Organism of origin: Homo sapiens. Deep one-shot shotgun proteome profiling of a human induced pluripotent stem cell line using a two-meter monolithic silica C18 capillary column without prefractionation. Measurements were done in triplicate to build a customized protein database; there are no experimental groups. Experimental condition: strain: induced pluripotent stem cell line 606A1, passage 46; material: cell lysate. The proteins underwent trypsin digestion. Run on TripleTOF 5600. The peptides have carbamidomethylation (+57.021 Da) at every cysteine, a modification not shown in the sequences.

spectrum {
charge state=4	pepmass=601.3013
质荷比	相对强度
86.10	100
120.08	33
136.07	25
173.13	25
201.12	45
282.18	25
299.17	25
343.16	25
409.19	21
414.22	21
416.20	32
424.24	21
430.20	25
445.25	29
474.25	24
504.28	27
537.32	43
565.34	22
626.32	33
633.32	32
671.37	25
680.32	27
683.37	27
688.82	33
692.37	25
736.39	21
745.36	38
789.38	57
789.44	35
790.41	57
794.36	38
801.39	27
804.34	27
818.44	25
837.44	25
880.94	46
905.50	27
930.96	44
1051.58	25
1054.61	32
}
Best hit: TVNDIVSALLNAEDEKREEEK
P(correct): 90%
Modifications: none
Chemical formula: C100H168N28O40
Protein: Baculoviral IAP repeat-containing protein 2 (BIRC2, Q13490)
Protein's organism: Homo sapiens
Precursor neutral mass: 2401.176 Da
Ions assigned:
86.10,L/I immonium
173.13,a2
201.12,b2
343.16,int NDI
430.20,b4
474.25,y7(2+)
688.82,y11(2+)
745.36,y12(2+)
818.44,y6
880.94,y15(2+)